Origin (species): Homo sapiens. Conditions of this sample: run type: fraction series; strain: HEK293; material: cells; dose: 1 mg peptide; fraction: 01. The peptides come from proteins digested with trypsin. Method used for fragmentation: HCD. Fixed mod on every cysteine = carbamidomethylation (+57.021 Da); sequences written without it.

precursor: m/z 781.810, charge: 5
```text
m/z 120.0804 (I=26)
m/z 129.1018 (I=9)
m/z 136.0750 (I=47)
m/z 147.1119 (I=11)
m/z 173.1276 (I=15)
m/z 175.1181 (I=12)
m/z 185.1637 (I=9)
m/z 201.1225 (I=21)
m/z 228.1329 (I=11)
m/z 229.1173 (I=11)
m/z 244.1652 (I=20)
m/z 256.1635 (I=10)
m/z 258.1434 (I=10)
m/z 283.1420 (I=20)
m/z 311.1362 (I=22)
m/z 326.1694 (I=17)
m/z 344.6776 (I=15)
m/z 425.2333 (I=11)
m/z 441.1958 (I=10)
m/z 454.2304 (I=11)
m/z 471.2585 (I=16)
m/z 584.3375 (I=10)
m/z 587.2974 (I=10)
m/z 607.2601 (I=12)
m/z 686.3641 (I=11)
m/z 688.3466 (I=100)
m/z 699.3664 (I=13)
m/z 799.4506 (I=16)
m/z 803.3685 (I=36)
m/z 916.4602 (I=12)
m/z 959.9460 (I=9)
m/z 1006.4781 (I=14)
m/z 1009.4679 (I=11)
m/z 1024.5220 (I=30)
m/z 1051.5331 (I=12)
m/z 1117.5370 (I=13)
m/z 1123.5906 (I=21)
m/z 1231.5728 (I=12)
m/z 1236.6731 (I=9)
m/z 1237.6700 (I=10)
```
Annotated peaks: 147.1119 = y1 +K, 688.3466 = y6, 344.6776 = y6²⁺, 803.3685 = y7 +D, 916.4602 = y8 +L, 1117.5370 = y10 +SN, 1231.5728 = y11 +N, 201.1225 = b2 +SL, 258.1434 = b3 +G, 471.2585 = b5 +NV, 584.3375 = b6 +I, 699.3664 = b7 +D, 1024.5220 = b10 +PLD, 1123.5906 = b11 +V, 1236.6731 = b12 +I, 129.1018 = y1-H2O, 454.2304 = b5-NH3, 173.1276 = a2, 228.1329 = LN internal, 229.1173 = ID internal, 326.1694 = IDP internal, 441.1958 = DPLD internal, 136.0750 = Imm-Y, 1237.6700 = b12 iso1
Best match: SLGNVIDPLDVIYGISLQGLHNQLLNSNLDPSEVEK selected as M+1
Match probability: 85%
Other contenders: none
Modifications: none; Explained intensity: 68%; Cleavages seen: 14 of 35; Observed mass: 3904.014 Da (M+1 peak); Stretches of unproven order: S1-L2, N4-V5, P8-D10, Y13-L25, S27-N28, P31-E35